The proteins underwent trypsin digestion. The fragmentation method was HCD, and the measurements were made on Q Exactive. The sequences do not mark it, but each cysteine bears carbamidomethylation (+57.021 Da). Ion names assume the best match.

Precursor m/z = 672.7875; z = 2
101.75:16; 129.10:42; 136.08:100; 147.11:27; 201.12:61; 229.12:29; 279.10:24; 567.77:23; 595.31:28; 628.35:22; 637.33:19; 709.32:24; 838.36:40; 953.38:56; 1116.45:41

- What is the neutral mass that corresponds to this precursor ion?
  The m/z less the proton mass (1.00728), all multiplied by 2, is 1343.560 Da.

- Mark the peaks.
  [(129.10, "y1-H2O"), (136.08, "imm. Y"), (147.11, "y1"), (201.12, "a2"), (229.12, "b2"), (279.10, "internal YD"), (709.32, "y6"), (838.36, "y7"), (953.38, "y8"), (1116.45, "y9")]

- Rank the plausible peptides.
  EVYDESM(ox)AQEK (prob. 0.99)

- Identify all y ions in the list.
  y1, y6, y7, y8 and y9.